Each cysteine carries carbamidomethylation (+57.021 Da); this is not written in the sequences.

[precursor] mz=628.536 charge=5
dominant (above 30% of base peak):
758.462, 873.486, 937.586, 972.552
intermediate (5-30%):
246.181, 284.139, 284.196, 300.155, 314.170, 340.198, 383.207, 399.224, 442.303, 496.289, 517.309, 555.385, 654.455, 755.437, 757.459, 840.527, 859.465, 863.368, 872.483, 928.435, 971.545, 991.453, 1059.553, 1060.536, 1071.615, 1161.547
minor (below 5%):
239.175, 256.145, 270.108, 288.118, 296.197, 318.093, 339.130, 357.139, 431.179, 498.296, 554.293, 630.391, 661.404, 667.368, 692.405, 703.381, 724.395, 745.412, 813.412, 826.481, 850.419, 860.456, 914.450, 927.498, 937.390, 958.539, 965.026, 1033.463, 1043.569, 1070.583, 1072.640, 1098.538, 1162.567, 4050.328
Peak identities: y2 (246.181), y4 (442.303), y5 (555.385), y6 (654.455), y7 (840.527), y8 (937.586), b3 (288.118), b8 (813.412), b9 (928.435), b11 (1098.538), y16-NH3++ (927.498), b3-H2O (270.108), b4-H2O (357.139), internal-LGI (284.196), internal-PVV (296.197), internal-PNK (340.198), internal-PWV (383.207), internal-DLGI (399.224), internal-PWVL (496.289), internal-PNKVD (554.293)
ID: ADTSPNKVDLGIGAYRDDNAKPWVLPVVK [90%]
Modified residues: none; Formula: C141H224N38O43; Calculated mass: 3137.6509 Da; Explained intensity: 41%; Backbone bonds with an ion: 10 of 28; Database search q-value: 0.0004; Measured neutral mass: 3137.644 Da

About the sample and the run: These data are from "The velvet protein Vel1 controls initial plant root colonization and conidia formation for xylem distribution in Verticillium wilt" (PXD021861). Organism: Verticillium dahliae JR2. Sample details: strain: JR2; material: mycelium; medium: potato dextrose medium; time: 72 h growth; extract: GFP-Trap affinity pull-down. Proteins were digested with trypsin. The mass spectrometer was Q Exactive HF. Multiply charged fragments may be listed at their singly charged m/z, since the data were charge-deconvoluted.